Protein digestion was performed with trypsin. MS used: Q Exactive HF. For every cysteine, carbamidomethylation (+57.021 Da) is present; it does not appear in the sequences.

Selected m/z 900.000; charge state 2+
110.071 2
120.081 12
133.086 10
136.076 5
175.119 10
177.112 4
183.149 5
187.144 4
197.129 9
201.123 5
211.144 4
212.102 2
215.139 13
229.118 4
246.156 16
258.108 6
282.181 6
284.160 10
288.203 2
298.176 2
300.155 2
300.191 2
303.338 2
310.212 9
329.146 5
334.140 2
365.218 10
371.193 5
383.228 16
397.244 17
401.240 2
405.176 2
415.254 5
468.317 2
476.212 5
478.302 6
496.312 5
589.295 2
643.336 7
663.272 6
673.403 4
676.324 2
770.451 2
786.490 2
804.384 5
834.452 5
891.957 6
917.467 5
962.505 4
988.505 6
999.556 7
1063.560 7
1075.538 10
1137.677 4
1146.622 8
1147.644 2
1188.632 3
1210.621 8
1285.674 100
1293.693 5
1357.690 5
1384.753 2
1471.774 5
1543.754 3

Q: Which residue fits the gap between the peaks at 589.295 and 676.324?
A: The gap amounts to 87.029; the matching residue is serine (S) at residue mass 87.032.

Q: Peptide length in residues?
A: 17 residues in total.

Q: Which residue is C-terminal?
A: R = arginine.

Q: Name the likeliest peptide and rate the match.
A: ITLSVPLSAIQSEVDAR
ID confidence: 0.99

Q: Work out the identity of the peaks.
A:
175.119 y(1)
183.149 PL-CO internal
187.144 a(2)
197.129 b(2)-H2O
201.123 LS internal
211.144 PL internal
215.139 b(2)
229.118 EV internal
246.156 y(2)
282.181 LSV-H2O internal
284.160 SVP internal
298.176 PLS internal
300.191 LSV internal
310.212 b(3)-H2O
397.244 b(4)-H2O
401.240 TLSV internal
415.254 b(4)
496.312 b(5)-H2O
589.295 y(5)
643.336 y(12)^2+
676.324 y(6)
804.384 y(7)
834.452 y(16)-H2O^2+
917.467 y(8)
988.505 y(9)
1075.538 y(10)
1188.632 y(11)
1285.674 y(12)
1384.753 y(13)
1471.774 y(14)
Another precursor seems to contribute: AAIDAFFTQTNLM(+15.99)ALR [z=2] - y(2) 288.203, b(4) 371.193, y(8) 962.505, y(9) 1063.560, y(10) 1210.621, y(11) 1357.690, y(13) 1543.754